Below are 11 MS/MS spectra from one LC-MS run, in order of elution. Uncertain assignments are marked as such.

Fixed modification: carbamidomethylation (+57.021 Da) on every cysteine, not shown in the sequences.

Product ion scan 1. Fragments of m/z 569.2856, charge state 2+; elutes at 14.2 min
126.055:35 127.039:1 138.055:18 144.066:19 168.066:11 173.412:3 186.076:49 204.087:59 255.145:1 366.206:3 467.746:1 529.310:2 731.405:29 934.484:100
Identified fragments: no assignments
Possible sequences: unassigned

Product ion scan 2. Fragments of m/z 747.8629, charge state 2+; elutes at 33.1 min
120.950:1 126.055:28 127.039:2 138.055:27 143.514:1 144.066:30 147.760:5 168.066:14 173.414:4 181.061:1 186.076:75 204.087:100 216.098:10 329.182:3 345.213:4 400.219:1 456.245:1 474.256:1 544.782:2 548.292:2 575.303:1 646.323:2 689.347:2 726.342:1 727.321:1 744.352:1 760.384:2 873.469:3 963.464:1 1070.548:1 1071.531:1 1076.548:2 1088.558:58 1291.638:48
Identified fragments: 138.055 ox HexNAc fragment | 144.066 ox HexNAc fragment | 168.066 ox HexNAc-2H2O | 186.076 ox HexNAc-H2O | 204.087 ox HexNAc | 216.098 b2 | 329.182 b3 | 345.213 y3 | 400.219 b4 | 456.245 y4-18 | 474.256 y4 | 544.782 Y0(2+) | 575.303 y5 | 646.323 Y1(2+) | 689.347 y6 | 726.342 b7-18 | 727.321 b7-17 | 744.352 b7 | 760.384 y7 | 873.469 y8 | 1088.558 Y0 | 1291.638 Y1
Possible sequences:
- SQLANTEPTK plus O-linked sugar of composition HexNAc2 (+406.159 Da), site not determined: 0.90

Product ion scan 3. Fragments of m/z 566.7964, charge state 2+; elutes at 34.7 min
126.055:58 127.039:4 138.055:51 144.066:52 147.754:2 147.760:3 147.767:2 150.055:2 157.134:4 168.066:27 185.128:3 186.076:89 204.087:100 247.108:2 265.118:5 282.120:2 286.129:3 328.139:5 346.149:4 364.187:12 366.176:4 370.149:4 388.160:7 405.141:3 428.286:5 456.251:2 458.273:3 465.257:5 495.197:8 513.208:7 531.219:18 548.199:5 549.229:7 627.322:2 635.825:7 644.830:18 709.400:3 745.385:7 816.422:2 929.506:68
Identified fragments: no assignments
Possible sequences: no reliable match

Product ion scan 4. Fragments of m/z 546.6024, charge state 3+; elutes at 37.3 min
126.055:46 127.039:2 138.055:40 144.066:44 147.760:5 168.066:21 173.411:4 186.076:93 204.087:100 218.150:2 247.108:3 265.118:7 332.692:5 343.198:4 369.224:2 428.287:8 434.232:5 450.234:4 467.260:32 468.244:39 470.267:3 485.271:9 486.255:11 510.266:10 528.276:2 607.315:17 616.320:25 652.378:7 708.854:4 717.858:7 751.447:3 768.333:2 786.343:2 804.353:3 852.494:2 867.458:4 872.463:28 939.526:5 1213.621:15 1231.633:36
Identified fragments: 138.055 ox HexNAc fragment | 144.066 ox HexNAc fragment | 168.066 ox HexNAc-2H2O | 186.076 ox HexNAc-H2O | 204.087 ox HexNAc | 218.150 y2 | 265.118 a2 | 428.287 y4 | 470.267 y9(2+) | 616.320 Y0(2+) | 652.378 y6 | 717.858 Y1(2+) | 751.447 y7 | 786.343 b7-18 | 804.353 b7 | 852.494 y8 | 939.526 y9 | 1231.633 Y0
Possible sequences:
- EYSTVSHPIAK, carrying O-linked sugar of composition HexNAc2 (+406.159 Da) at an undetermined site: 0.90

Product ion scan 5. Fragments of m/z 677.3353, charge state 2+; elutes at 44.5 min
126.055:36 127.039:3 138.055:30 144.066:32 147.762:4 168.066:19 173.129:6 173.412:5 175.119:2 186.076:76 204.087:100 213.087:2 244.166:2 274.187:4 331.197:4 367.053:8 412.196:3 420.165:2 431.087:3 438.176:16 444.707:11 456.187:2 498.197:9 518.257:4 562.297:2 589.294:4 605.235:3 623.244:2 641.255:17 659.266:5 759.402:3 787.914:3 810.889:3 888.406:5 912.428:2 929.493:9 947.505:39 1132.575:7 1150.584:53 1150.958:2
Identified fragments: no assignments
Possible sequences: unassigned

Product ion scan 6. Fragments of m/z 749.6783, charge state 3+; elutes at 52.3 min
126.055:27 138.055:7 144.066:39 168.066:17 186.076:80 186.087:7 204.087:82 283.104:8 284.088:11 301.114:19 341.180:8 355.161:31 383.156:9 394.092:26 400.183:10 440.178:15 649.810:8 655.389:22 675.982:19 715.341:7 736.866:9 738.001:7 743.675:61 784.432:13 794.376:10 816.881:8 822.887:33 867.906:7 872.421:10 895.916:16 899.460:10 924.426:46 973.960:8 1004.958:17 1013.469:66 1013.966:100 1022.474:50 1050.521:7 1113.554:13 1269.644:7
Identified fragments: 138.055 ox HexNAc fragment | 144.066 ox HexNAc fragment | 168.066 ox HexNAc-2H2O | 186.076 ox HexNAc-H2O | 186.087 b2 | 204.087 ox HexNAc | 283.104 b3-18 | 284.088 b3-17 | 301.114 b3 | 383.156 b4-17 | 400.183 b4 | 440.178 b5-17 | 655.389 y6 | 715.341 y13(2+) | 784.432 y7 | 794.376 y15(2+) | 822.887 y16(2+) | 872.421 y17(2+) | 899.460 y8 | 1022.474 Y0(2+) | 1113.554 y10 | 1269.644 y12
Possible sequences:
- QGDVGGTCGVVDDEPRPTGK with O-linked sugar of composition HexNAc1 (+203.079 Da) (unlocalised): 0.90

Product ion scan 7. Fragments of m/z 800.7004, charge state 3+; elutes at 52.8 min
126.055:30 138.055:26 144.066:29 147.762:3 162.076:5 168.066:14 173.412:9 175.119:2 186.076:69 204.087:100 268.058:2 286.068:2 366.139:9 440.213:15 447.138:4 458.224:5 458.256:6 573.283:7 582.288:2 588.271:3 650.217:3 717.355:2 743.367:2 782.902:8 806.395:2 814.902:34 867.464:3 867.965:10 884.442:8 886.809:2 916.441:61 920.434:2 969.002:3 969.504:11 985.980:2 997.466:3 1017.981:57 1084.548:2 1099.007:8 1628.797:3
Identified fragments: no assignments
Possible sequences: no peptide assigned

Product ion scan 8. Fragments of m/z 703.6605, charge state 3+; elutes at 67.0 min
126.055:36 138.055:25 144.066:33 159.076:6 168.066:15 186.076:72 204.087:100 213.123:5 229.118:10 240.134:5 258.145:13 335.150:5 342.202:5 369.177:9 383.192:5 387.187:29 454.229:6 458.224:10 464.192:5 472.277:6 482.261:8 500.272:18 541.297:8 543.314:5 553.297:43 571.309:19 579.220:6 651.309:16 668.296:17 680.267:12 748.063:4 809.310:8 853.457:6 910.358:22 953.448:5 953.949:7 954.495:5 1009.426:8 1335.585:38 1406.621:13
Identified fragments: 138.055 ox HexNAc fragment | 144.066 ox HexNAc fragment | 159.076 b2 | 168.066 ox HexNAc-2H2O | 186.076 ox HexNAc-H2O | 204.087 ox HexNAc | 229.118 int. VE | 240.134 b3-18 | 258.145 b3 | 335.150 y2 | 342.202 int. VEI | 369.177 b4-18 | 387.187 b4 | 458.224 int. QVTE | 464.192 y3 | 472.277 a5 | 482.261 b5-18 | 500.272 b5 | 543.314 a6 | 553.297 b6-18 | 571.309 b6 | 579.220 y4 | 668.296 y11(2+) | 680.267 y5 | 809.310 y6 | 910.358 y7 | 953.448 Y0(2+) | 953.949 Y0(2+) M+1 | 1009.426 y8 | 1335.585 y11 | 1406.621 y12
Possible sequences:
- SAVEIAPTQVTETDECR with O-linked sugar of composition HexNAc1 (+203.079 Da) (unlocalised): 0.90

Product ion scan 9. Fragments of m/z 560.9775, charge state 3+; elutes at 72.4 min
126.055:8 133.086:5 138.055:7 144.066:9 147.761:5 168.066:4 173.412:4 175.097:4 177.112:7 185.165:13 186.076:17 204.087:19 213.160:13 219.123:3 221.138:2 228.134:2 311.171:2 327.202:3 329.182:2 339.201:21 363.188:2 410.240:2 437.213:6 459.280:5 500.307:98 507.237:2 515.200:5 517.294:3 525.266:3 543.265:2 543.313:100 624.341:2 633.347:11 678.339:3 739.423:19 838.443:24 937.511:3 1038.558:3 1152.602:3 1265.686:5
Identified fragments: 138.055 ox HexNAc fragment | 144.066 ox HexNAc fragment | 168.066 ox HexNAc-2H2O | 185.165 a2 | 186.076 ox HexNAc-H2O | 204.087 ox HexNAc | 213.160 b2 | 311.171 int. INT-18 | 327.202 int. VIN | 329.182 int. INT | 339.201 int. PQL | 363.188 y3 | 624.341 y11-18(2+) | 633.347 y11(2+) | 739.423 Y0(2+) | 838.443 y7 | 937.511 y8 | 1038.558 y9 | 1152.602 y10 | 1265.686 y11
Possible sequences:
- IVINTVPQLHSEK and O-linked sugar of composition HexNAc1 (+203.079 Da), position not fixed by the fragments: 0.90

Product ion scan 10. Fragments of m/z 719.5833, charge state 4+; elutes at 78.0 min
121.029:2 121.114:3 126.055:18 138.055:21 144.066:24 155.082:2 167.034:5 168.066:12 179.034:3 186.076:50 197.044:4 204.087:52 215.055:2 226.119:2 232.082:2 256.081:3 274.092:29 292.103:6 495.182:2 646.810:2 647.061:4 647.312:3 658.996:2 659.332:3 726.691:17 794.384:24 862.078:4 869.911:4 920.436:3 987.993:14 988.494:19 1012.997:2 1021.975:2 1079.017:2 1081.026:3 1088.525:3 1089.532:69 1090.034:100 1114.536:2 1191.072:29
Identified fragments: no assignments
Possible sequences: no confident match

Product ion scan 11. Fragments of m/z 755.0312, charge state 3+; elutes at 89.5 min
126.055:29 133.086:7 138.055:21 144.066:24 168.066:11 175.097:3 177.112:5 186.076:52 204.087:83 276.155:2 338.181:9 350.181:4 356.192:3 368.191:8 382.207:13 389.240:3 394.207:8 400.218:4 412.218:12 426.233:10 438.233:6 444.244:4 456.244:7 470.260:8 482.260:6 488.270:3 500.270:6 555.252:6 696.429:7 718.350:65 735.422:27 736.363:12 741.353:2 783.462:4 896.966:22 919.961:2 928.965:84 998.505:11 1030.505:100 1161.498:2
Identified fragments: 138.055 ox HexNAc fragment | 144.066 ox HexNAc fragment | 168.066 ox HexNAc-2H2O | 186.076 ox HexNAc-H2O | 204.087 ox HexNAc | 276.155 y2 | 389.240 y3 | 555.252 b5 | 696.429 y6 | 741.353 b7 | 783.462 y7 | 928.965 Y0(2+) | 1030.505 Y1(2+) | 1161.498 b10
Possible sequences:
- RGPEDVSWM[Oxidation]SPPLLEK with O-linked sugar of composition HexNAc2 (+406.159 Da); the site is not settled: 0.90

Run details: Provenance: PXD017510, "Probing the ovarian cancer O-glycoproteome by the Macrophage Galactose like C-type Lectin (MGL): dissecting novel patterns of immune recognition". Organism of origin: Homo sapiens. Cell lysate or neuraminidase-treated conditioned medium digested with trypsin, C18 cleanup, neuraminidase, VVA lectin weak affinity chromatography enrichment of Tn glycopeptides, StageTip desalting; nanoLC Orbitrap Fusion with top-5 HCD and ETD fragmentation. Conditions of this sample: strain: OVCAR-3; material: secretome (conditioned culture medium); genotype: COSMC knockout (SimpleCell); medium: RPMI 1640 with 10% fetal calf serum; health: ovarian cancer; extract: VVA lectin weak affinity chromatography Tn-glycopeptide enrichment. Proteolysis: trypsin. Acquired on Orbitrap Fusion with HCD.